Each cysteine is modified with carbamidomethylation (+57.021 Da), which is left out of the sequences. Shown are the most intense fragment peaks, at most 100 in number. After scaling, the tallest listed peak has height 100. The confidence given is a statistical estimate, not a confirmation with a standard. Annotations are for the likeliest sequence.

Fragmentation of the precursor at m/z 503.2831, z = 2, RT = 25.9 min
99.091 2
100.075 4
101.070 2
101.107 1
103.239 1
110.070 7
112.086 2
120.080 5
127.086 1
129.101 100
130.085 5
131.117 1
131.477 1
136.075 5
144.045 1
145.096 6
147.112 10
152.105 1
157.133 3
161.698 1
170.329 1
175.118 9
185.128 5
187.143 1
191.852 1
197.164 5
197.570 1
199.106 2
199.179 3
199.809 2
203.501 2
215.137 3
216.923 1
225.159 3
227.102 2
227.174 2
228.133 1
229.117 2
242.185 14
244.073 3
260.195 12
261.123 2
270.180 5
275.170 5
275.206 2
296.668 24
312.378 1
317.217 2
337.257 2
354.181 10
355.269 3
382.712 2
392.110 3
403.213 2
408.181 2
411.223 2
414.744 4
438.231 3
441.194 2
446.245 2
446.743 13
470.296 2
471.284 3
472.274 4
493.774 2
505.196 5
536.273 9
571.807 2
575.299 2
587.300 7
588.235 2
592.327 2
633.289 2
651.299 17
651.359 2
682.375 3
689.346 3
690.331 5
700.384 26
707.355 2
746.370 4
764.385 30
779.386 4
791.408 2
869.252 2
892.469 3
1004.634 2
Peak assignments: 129.101 -> y1-H2O | 764.385 -> y6 | 700.384 -> y6-CH4SO | 651.299 -> y5 | 242.185 -> b2 | 446.743 -> y7 2+ | 260.195 -> y2 | 147.112 -> y1 | 536.273 -> y4 | 587.300 -> y5-CH4SO | 130.085 -> y1-NH3 | 505.196 -> int(LN(deam)M(ox)E) | 414.744 -> y7-CH4SO 2+ | 472.274 -> y4-CH4SO | 746.370 -> b6 | 355.269 -> b3 | 392.110 -> int(N(deam)M(ox)E) | 892.469 -> y7 | 682.375 -> b6-CH4SO | 438.231 -> y7-NH3 2+ | 225.159 -> b2-NH3 | 471.284 -> precursor-CH4SO 2+ | 633.289 -> y5-H2O | 470.296 -> b4 | 337.257 -> b3-H2O | 101.107 -> imm(K)
Best match: LKLN(deam)M(ox)EIK
Est. probability: 99%
Modifications: deamidation on N4 and oxidation on M5; Elemental formula: C44H80N10O14S; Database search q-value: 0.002; Protein's organism: Flavobacterium johnsoniae; Neutral mass: 1004.552 Da

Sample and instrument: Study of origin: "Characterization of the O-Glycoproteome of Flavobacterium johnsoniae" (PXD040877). This sample is of Flavobacterium johnsoniae UW101 origin. Sample conditions: strain: UW101; material: soluble fraction; extract: SDS-PAGE gel bands, trypsin digest. The protein sample was treated with trypsin for digestion. Source instrument: Orbitrap Fusion Lumos.